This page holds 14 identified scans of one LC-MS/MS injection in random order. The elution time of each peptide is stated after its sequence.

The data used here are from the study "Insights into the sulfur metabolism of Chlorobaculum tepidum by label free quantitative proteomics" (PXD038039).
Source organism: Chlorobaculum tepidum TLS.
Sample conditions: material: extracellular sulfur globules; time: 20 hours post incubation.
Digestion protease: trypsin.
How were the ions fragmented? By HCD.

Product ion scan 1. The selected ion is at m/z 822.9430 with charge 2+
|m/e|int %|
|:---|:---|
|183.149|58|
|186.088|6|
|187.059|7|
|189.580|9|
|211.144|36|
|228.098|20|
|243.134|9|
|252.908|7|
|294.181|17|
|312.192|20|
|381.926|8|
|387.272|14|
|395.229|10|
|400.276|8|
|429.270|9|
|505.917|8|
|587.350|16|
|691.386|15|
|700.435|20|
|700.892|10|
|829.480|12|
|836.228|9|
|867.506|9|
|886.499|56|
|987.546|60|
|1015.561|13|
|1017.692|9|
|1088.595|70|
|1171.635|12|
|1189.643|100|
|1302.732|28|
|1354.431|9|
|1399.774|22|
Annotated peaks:
- 387.272: y3
- 587.350: y5
- 700.435: y6
- 829.480: y7
- 886.499: y8
- 987.546: y9
- 1088.595: y10
- 1189.643: y11
- 1302.732: y12
- 1399.774: y13
- 1171.635: y11-H2O
- 691.386: y13-H2O 2+
- 228.098: b3-H2O
- 183.149: int PL-CO
- 211.144: int PL
- 243.134: int EL
- 294.181: int PLT-H2O
- 312.192: int PLT
Suggested sequence: SSAPLTTTGELAEVIR
Confidence in the match: 0.99
Elution time: 43.1 minutes

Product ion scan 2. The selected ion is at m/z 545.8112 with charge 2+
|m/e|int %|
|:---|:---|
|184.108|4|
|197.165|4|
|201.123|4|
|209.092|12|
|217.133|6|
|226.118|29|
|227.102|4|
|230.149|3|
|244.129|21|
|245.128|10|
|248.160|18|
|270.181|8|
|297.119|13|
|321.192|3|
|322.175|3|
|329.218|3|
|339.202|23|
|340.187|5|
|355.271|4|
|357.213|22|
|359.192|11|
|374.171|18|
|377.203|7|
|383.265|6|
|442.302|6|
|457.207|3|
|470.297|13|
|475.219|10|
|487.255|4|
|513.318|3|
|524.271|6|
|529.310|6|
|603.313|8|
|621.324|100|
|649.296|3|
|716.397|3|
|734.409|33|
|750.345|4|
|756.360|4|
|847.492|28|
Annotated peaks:
- 248.160: y2
- 377.203: y3
- 524.271: y4
- 621.324: y5
- 734.409: y6
- 847.492: y7
- 244.129: b2
- 357.213: b3
- 470.297: b4
- 230.149: y2-H2O
- 359.192: y3-H2O
- 603.313: y5-H2O
- 716.397: y6-H2O
- 226.118: b2-H2O
- 227.102: b2-NH3
- 339.202: b3-H2O
- 340.187: b3-NH3
- 329.218: a3
- 442.302: a4
- 217.133: int PF-CO
- 245.128: int PF
- 355.271: int KLI
- 374.171: int PFE
- 475.219: int PFET
- 487.255: int IPFE
Suggested sequence: DKLIPFETK
Confidence in the match: 0.99
Elution time: 37.7 minutes

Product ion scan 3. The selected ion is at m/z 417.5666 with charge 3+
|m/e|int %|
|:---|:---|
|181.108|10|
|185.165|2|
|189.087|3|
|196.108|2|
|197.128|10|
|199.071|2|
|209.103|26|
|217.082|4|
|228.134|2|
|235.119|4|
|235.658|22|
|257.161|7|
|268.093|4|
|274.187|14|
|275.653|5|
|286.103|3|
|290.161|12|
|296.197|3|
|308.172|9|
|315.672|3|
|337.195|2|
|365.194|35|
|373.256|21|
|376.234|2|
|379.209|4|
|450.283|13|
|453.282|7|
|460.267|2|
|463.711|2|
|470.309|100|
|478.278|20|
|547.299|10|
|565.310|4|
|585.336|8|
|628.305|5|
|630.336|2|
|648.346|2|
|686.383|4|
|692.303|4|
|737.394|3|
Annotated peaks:
- 274.187: y2
- 373.256: y3
- 470.309: y4
- 235.658: y4 2+
- 585.336: y5
- 686.383: y6
- 209.103: b2
- 308.172: b3
- 365.194: b4
- 478.278: b5
- 565.310: b6
- 257.161: y2-NH3
- 453.282: y4-NH3
- 290.161: b3-H2O
- 460.267: b5-H2O
- 547.299: b6-H2O
- 648.346: b7-H2O
- 181.108: a2
- 450.283: a5
- 189.087: int ST
- 197.128: int PV
- 199.071: int TD-H2O
- 217.082: int TD
- 228.134: int AVG
- 296.197: int PVV
Suggested sequence: HAVGLSTDPVVR
Confidence in the match: 0.99
Elution time: 32.9 minutes

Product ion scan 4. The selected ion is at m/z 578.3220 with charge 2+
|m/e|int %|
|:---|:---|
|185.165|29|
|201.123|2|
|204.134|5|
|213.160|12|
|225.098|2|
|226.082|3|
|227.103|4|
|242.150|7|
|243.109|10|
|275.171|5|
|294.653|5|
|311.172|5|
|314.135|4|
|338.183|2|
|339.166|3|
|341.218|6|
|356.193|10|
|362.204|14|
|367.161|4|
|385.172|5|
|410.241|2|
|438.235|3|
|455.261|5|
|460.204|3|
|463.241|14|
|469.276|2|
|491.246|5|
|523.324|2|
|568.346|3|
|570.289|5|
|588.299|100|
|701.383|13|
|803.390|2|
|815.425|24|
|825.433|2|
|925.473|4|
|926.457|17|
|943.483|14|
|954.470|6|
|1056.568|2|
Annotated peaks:
- 204.134: y2
- 275.171: y3
- 362.204: y4
- 491.246: y5
- 588.299: y6
- 294.653: y6 2+
- 701.383: y7
- 815.425: y8
- 943.483: y9
- 1056.568: y10
- 213.160: b2
- 341.218: b3
- 455.261: b4
- 568.346: b5
- 570.289: y6-H2O
- 925.473: y9-H2O
- 926.457: y9-NH3
- 463.241: y9-H2O 2+
- 438.235: b4-NH3
- 185.165: a2
- 227.103: int PE
- 242.150: int LQ
- 243.109: int QN
- 314.135: int PES
- 356.193: int LQN
- 385.172: int PESA
- 469.276: int LQNI
Suggested sequence: VLQNIPESAGK
Confidence in the match: 0.99
Elution time: 30.1 minutes

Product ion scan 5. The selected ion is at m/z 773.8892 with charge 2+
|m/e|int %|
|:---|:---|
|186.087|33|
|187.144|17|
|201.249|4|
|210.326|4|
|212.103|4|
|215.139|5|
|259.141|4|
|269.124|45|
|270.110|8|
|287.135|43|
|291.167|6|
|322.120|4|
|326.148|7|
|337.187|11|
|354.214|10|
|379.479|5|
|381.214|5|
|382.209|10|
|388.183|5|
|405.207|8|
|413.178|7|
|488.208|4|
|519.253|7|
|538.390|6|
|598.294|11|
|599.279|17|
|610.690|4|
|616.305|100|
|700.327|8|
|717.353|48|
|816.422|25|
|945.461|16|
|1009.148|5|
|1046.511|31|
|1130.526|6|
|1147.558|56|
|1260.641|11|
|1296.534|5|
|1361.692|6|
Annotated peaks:
- 291.167: y3
- 405.207: y4
- 519.253: y5
- 616.305: y6
- 717.353: y7
- 816.422: y8
- 945.461: y9
- 1046.511: y10
- 1147.558: y11
- 1260.641: y12
- 1361.692: y13
- 186.087: b2
- 287.135: b3
- 388.183: y4-NH3
- 598.294: y6-H2O
- 599.279: y6-NH3
- 700.327: y7-NH3
- 1130.526: y11-NH3
- 269.124: b3-H2O
- 270.110: b3-NH3
- 382.209: b4-H2O
- 259.141: a3
- 187.144: int TI-CO
- 212.103: int PN
- 215.139: int TI
- 326.148: int PNN
- 413.178: int PNNS
Suggested sequence: GQTITTEVTPNNSGK
Confidence in the match: 0.99
Elution time: 28.8 minutes

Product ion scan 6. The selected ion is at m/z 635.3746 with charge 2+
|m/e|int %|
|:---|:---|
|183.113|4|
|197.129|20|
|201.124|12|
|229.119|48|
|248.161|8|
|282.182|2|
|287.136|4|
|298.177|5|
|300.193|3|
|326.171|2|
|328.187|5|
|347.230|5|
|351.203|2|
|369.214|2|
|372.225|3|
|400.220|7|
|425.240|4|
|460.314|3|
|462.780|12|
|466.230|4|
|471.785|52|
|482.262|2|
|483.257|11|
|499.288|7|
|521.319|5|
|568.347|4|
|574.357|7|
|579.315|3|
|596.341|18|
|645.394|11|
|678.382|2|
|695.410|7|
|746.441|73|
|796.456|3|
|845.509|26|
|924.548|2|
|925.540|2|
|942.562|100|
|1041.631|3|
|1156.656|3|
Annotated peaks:
- 248.161: y2
- 347.230: y3
- 460.314: y4
- 574.357: y5
- 645.394: y6
- 746.441: y7
- 845.509: y8
- 942.562: y9
- 471.785: y9 2+
- 1041.631: y10
- 521.319: y10 2+
- 1156.656: y11
- 229.119: b2
- 328.187: b3
- 425.240: b4
- 924.548: y9-H2O
- 925.540: y9-NH3
- 462.780: y9-H2O 2+
- 678.382: b7-H2O
- 201.124: a2
- 300.193: a3
- 197.129: int VP
- 287.136: int TAN
- 298.177: int PVT
- 369.214: int PVTA
- 400.220: int TANI
- 483.257: int PVTAN
- 596.341: int PVTANI
Suggested sequence: LDVPVTANIVTK
Confidence in the match: 0.99
Elution time: 40.0 minutes

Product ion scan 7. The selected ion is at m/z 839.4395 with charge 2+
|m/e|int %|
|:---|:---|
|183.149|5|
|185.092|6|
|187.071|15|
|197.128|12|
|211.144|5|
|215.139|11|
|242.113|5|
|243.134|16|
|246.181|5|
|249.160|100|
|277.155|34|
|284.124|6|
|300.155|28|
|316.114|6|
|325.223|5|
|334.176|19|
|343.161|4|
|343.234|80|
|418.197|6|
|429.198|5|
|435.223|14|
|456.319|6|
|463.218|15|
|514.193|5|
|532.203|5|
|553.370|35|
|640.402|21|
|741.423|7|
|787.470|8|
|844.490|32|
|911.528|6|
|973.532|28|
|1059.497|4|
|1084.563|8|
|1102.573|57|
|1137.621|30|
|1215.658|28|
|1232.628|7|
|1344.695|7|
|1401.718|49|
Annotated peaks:
- 246.181: y2
- 343.234: y3
- 456.319: y4
- 553.370: y5
- 640.402: y6
- 787.470: y7
- 844.490: y8
- 973.532: y9
- 1102.573: y10
- 1215.658: y11
- 1344.695: y12
- 1401.718: y13
- 277.155: b2
- 334.176: b3
- 463.218: b4
- 325.223: y3-H2O
- 1084.563: y10-H2O
- 249.160: a2
- 435.223: a4
- 183.149: int PL-CO
- 185.092: int SP
- 187.071: int GE
- 197.128: int PV
- 211.144: int PL
- 215.139: int EI-CO
- 243.134: int EI
- 300.155: int LGE
- 316.114: int EEG
- 429.198: int GEIE
Suggested sequence: YLGEIEEGFSPLPVK
Confidence in the match: 0.99
Elution time: 46.1 minutes

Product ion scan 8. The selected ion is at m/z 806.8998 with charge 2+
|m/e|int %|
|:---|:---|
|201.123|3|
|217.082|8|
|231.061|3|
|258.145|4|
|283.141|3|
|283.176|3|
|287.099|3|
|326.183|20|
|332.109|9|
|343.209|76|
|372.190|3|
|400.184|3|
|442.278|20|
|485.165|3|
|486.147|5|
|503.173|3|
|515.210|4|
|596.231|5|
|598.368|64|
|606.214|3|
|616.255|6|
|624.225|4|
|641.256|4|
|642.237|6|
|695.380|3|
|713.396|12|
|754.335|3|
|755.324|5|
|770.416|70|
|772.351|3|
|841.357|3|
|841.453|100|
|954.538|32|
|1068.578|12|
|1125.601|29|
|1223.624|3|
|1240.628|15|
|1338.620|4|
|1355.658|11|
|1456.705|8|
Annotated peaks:
- 343.209: y3
- 442.278: y4
- 598.368: y6
- 713.396: y7
- 770.416: y8
- 841.453: y9
- 954.538: y10
- 1068.578: y11
- 1125.601: y12
- 1240.628: y13
- 1355.658: y14
- 1456.705: y15
- 258.145: b3
- 772.351: b8
- 326.183: y3-NH3
- 695.380: y7-H2O
- 1338.620: y14-NH3
- 641.256: b7-H2O
- 642.237: b7-NH3
- 754.335: b8-H2O
- 755.324: b8-NH3
- 201.123: int VT
- 217.082: int TD
- 231.061: int DD
- 287.099: int DGN
- 332.109: int TDD
- 400.184: int DGNL
Suggested sequence: GVTDDGNLAGDGVVPAR
Confidence in the match: 0.99
Elution time: 34.3 minutes

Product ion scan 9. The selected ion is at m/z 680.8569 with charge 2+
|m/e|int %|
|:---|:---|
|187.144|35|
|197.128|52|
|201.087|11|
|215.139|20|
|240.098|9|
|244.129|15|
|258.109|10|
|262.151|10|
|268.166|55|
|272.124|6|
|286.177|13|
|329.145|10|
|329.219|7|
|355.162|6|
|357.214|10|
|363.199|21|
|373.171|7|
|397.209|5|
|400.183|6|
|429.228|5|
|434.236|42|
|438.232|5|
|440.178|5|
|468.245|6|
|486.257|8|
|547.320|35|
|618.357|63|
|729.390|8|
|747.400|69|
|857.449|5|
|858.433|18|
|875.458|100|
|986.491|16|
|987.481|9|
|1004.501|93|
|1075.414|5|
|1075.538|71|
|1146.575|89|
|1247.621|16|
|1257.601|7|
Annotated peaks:
- 262.151: y2
- 363.199: y3
- 434.236: y4
- 547.320: y5
- 618.357: y6
- 747.400: y7
- 875.458: y8
- 438.232: y8 2+
- 1004.501: y9
- 1075.538: y10
- 1146.575: y11
- 1247.621: y12
- 215.139: b2
- 286.177: b3
- 357.214: b4
- 486.257: b5
- 729.390: y7-H2O
- 857.449: y8-H2O
- 858.433: y8-NH3
- 429.228: y8-H2O 2+
- 986.491: y9-H2O
- 987.481: y9-NH3
- 197.128: b2-H2O
- 268.166: b3-H2O
- 468.245: b5-H2O
- 187.144: a2
- 329.219: a4
- 201.087: int AE
- 240.098: int EQ-H2O
- 244.129: int TAA
- 258.109: int EQ
- 272.124: int AAE
- 329.145: int AEQ
- 373.171: int TAAE
- 400.183: int AAEQ
Suggested sequence: LTAAEQEALATSR
Confidence in the match: 0.99
Elution time: 30.9 minutes

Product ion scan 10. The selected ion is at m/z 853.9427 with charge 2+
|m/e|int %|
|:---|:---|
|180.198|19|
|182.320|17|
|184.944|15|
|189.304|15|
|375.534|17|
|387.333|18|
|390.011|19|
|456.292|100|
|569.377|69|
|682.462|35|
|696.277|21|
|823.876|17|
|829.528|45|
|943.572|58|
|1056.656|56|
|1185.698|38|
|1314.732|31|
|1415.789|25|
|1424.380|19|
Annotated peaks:
- 456.292: y4
- 569.377: y5
- 682.462: y6
- 829.528: y7
- 943.572: y8
- 1056.656: y9
- 1185.698: y10
- 1314.732: y11
- 1415.789: y12
Suggested sequence: SGM[Oxidation]TEELNFILPALR
Confidence in the match: 0.99
Elution time: 50.2 minutes

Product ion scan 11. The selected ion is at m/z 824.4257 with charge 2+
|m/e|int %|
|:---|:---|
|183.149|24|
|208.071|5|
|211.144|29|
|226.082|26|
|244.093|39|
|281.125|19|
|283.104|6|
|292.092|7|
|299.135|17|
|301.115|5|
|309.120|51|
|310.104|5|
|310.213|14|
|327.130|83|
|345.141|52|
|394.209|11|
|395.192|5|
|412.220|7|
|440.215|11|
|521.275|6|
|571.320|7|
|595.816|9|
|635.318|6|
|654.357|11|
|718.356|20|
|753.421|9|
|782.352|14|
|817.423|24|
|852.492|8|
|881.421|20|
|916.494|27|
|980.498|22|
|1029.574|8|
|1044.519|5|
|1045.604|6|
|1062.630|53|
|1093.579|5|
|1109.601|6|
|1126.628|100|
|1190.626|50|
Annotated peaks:
- 521.275: y4
- 635.318: y5
- 782.352: y6
- 881.421: y7
- 980.498: y8
- 1093.579: y9
- 1190.626: y10
- 595.816: y10 2+
- 244.093: b2
- 345.141: b3
- 571.320: y5-CH4SO
- 718.356: y6-CH4SO
- 817.423: y7-CH4SO
- 916.494: y8-CH4SO
- 1029.574: y9-CH4SO
- 1126.628: y10-CH4SO
- 226.082: b2-H2O
- 327.130: b3-H2O
- 440.215: b4-H2O
- 183.149: int LP-CO
- 211.144: int LP
- 310.213: int PIV
Suggested sequence: ENTLPIVVM[Oxidation]NM[Oxidation]NIK
Confidence in the match: 0.99
Elution time: 39.1 minutes

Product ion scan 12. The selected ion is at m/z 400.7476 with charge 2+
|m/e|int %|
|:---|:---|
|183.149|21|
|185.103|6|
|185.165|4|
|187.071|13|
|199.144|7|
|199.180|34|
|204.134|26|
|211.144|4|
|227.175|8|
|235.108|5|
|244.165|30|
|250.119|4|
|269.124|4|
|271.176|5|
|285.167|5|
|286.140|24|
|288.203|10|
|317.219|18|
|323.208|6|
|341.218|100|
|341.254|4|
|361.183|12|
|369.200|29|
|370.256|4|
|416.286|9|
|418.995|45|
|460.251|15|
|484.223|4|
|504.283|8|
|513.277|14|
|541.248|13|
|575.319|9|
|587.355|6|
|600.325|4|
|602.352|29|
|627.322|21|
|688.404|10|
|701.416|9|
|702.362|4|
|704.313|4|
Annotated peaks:
- 204.134: y2
- 317.219: y3
- 416.286: y4
- 602.352: y6
- 701.416: y7
- 199.144: b2
Suggested sequence: VVGEVLGK
Confidence in the match: 0.99
Probable second peptide in the scan: IIAYPPK, 2+, precursor 401.25. Ions: b2 227.175, y2 244.165, y3 341.218, y4 504.283, y5 575.319, y6 688.404
Elution time: 30.8 minutes

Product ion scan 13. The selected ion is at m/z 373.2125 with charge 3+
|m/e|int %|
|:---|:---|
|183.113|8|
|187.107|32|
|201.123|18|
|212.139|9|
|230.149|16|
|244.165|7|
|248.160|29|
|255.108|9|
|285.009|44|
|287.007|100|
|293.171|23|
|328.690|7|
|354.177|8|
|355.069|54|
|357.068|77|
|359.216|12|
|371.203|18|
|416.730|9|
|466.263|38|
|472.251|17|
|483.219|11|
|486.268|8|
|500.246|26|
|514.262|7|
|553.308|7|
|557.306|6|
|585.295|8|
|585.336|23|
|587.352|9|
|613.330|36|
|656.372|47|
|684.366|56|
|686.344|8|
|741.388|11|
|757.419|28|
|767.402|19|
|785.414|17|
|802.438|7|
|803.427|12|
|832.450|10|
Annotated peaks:
- 248.160: y2
- 359.216: y6 2+
- 832.450: y7
- 416.730: y7 2+
- 466.263: y8 2+
- 187.107: b2
- 557.306: b5
- 686.344: b6
- 230.149: y2-H2O
Suggested sequence: SVVDRELATK
Confidence in the match: 0.99
Elution time: 28.5 minutes

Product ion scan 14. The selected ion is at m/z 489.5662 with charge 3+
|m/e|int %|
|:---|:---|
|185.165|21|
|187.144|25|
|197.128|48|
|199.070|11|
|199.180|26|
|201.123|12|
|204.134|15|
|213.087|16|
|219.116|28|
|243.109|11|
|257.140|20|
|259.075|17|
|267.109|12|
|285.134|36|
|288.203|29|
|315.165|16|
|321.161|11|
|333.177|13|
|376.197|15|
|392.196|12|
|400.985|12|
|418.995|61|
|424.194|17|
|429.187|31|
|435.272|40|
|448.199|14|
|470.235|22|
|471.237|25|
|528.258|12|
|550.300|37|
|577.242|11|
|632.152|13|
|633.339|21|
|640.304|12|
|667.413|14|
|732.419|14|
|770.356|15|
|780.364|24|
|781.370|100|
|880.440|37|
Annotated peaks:
- 288.203: y2
- 435.272: y3
- 550.300: y4
- 285.134: b2
- 429.187: b4
- 528.258: b5
- 770.356: b8
- 633.339: y5-CH4SO
- 257.140: a2
- 243.109: int GGQ
Suggested sequence: HFSGVGGQM[Oxidation]DFIR
Confidence in the match: 0.99
Elution time: 35.8 minutes